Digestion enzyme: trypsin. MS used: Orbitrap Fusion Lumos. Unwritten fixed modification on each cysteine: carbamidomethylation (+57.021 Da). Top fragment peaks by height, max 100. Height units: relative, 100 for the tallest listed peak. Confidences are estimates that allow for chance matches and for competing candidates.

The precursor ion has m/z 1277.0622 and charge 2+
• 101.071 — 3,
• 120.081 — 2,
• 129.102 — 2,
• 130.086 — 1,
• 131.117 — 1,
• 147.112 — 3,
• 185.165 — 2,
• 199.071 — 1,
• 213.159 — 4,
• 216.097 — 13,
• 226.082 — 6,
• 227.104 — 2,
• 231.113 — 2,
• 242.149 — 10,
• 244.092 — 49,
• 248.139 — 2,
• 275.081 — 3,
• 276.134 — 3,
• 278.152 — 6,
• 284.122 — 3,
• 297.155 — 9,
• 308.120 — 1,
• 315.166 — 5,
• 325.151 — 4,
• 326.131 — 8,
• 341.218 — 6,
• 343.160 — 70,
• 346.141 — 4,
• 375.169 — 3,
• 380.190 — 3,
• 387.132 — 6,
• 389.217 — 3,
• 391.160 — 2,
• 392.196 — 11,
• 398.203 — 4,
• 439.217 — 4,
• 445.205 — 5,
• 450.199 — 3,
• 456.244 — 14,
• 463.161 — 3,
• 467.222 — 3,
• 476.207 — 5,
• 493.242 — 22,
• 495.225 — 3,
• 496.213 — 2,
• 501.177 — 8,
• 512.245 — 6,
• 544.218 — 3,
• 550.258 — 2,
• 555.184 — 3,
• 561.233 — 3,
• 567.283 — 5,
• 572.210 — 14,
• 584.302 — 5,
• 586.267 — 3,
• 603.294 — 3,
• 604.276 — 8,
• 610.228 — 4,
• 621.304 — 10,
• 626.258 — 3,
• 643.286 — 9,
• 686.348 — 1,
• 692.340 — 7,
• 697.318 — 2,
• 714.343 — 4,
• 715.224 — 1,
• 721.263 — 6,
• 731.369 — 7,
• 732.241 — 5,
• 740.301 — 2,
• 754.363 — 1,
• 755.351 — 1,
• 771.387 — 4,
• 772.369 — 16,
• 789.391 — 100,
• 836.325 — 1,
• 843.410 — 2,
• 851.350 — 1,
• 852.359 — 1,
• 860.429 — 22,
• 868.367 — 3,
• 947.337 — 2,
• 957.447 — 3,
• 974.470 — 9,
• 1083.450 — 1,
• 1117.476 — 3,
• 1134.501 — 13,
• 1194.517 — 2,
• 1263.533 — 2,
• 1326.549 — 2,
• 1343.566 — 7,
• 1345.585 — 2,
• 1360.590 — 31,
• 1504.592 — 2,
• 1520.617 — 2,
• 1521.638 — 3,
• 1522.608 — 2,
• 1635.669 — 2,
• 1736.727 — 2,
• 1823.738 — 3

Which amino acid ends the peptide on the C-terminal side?
Lysine (K).

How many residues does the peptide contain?
Peptide length = 22 residues.

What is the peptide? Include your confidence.
NEVLQFSTNCPECNAPAQTNMK [0.99]

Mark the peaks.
{"y7": 789.39, "b3": 343.16, "b2": 244.09, "y12": 1360.59, "y8": 860.43, "y4": 493.24, "y7-17": 772.37, "int. PECNA": 572.21, "b4": 456.24, "y10": 1134.50, "a2": 216.10, "y3": 392.20, "int. LQ": 242.15, "y5": 621.30, "int. PAQ": 297.16, "y9": 974.47, "int. PAQTNM": 643.29, "b3-17": 326.13, "int. NCPE": 501.18, "y5-17": 604.28, "y12-17": 1343.57, "y6": 692.34, "b6": 731.37, "int. PAQTN": 512.25, "int. CPE": 387.13, "int. VLQ": 341.22, "b2-18": 226.08, "y2": 278.15, "b5-17": 567.28, "a3": 315.17, "b5": 584.30, "int. PAQT": 398.20, "b4-17": 439.22, "b3-18": 325.15, "y7-18": 771.39, "b6-17": 714.34, "int. VL": 213.16, "y10-17": 1117.48, "y15(2+)": 868.37, "int. LQF": 389.22, "y3-17": 375.17, "y9-17": 957.45, "int. STNC": 463.16, "y1": 147.11, "int. QF": 276.13, "int. NC": 275.08, "y5-18": 603.29, "Q immonium": 101.07, "int. FSTN": 450.20, "int. VL-28": 185.17, "y1-18": 129.10, "int. PE": 227.10, "y11": 1263.53, "y13": 1520.62, "y8-17": 843.41, "int. QF-28": 248.14, "F immonium": 120.08, "y1-17": 130.09}

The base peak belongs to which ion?
The annotation at m/z 789.391 is y7, which stands for the last 7 residues (PAQTNMK), charge 1+.

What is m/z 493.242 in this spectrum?
Identity of m/z 493.242: y4 - the last 4 residues (TNMK), charge 1+.

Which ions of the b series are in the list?
b2, b3, b4, b5 and b6.

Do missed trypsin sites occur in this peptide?
There are none.